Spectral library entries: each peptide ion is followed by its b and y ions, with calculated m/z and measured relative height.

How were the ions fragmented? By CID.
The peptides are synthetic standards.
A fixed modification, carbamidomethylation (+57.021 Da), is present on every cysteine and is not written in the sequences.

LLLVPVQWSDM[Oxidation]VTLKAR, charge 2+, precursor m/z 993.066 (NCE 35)
m_z 340.26; rel 8; id b3
m_z 374.25; rel 3; id y3
m_z 439.33; rel 5; id b4
m_z 487.34; rel 2; id y4
m_z 536.38; rel 1; id b5
m_z 588.38; rel 4; id y5
m_z 635.45; rel 3; id b6
m_z 675.85; rel 5; id y11²⁺
m_z 687.45; rel 2; id y6
m_z 763.51; rel 3; id b7
m_z 773.91; rel 100; id y13²⁺
m_z 823.44; rel 22; id y14²⁺
m_z 834.49; rel 15; id y7
m_z 870.49; rel 1; id b15²⁺
m_z 879.98; rel 15; id y15²⁺
m_z 906.01; rel 2; id b16²⁺
m_z 936.52; rel 3; id y16²⁺
m_z 949.59; rel 10; id b8
m_z 1036.62; rel 10; id b9
m_z 1151.65; rel 6; id b10
m_z 1222.62; rel 14; id y10
m_z 1350.68; rel 8; id y11
m_z 1397.75; rel 1; id b12
m_z 1449.75; rel 2; id y12
m_z 1546.80; rel 70; id y13
m_z 1611.88; rel 2; id b14
m_z 1645.87; rel 2; id y14
m_z 1811.01; rel 2; id b16

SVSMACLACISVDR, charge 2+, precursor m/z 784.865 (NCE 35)
m_z 274.14; rel 7; id b3
m_z 290.15; rel 14; id y2
m_z 389.21; rel 29; id y3
m_z 405.18; rel 5; id b4
m_z 476.22; rel 86; id b5
m_z 582.78; rel 14; id y10²⁺
m_z 589.33; rel 30; id y5
m_z 636.25; rel 5; id b6
m_z 648.30; rel 14; id y11²⁺
m_z 691.81; rel 71; id y12²⁺
m_z 741.35; rel 16; id y13²⁺
m_z 749.33; rel 100; id b7
m_z 820.37; rel 86; id b8
m_z 933.48; rel 32; id y8
m_z 980.40; rel 14; id b9
m_z 1093.51; rel 79; id y9
m_z 1164.55; rel 32; id y10
m_z 1180.52; rel 14; id b11
m_z 1279.58; rel 9; id b12
m_z 1295.59; rel 5; id y11
m_z 1382.62; rel 7; id y12
m_z 1394.61; rel 11; id b13

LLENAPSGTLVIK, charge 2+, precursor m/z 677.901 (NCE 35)
m_z 227.18; rel 4; id b2
m_z 260.20; rel 3; id y2
m_z 356.22; rel 3; id b3
m_z 359.27; rel 1; id y3
m_z 407.76; rel 5; id y8²⁺
m_z 470.26; rel 3; id b4
m_z 472.35; rel 1; id y4
m_z 541.30; rel 24; id b5
m_z 564.82; rel 5; id y11²⁺
m_z 621.36; rel 4; id y12²⁺
m_z 630.42; rel 5; id y6
m_z 717.45; rel 3; id y7
m_z 725.38; rel 1; id b7
m_z 814.50; rel 100; id y8
m_z 885.54; rel 11; id y9
m_z 999.58; rel 15; id y10
m_z 1095.60; rel 4; id b11
m_z 1128.63; rel 12; id y11
m_z 1208.69; rel 3; id b12

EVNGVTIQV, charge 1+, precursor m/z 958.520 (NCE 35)
m_z 343.16; rel 7; id b3
m_z 400.18; rel 5; id b4
m_z 460.28; rel 19; id y4
m_z 499.25; rel 29; id b5
m_z 559.34; rel 2; id y5
m_z 600.30; rel 24; id b6
m_z 616.37; rel 5; id y6
m_z 713.38; rel 92; id b7
m_z 730.41; rel 20; id y7
m_z 829.48; rel 2; id y8
m_z 841.44; rel 100; id b8

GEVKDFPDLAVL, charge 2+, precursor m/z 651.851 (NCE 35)
m_z 231.17; rel 4; id y2
m_z 302.21; rel 1; id y3
m_z 501.25; rel 4; id b9²⁺
m_z 529.26; rel 1; id b5
m_z 530.32; rel 2; id y5
m_z 536.77; rel 65; id b10²⁺
m_z 586.30; rel 100; id b11²⁺
m_z 623.34; rel 2; id y11²⁺
m_z 627.37; rel 7; id y6
m_z 676.33; rel 9; id b6
m_z 888.41; rel 1; id b8
m_z 889.47; rel 1; id y8
m_z 1001.49; rel 5; id b9
m_z 1072.53; rel 24; id b10
m_z 1171.60; rel 1; id b11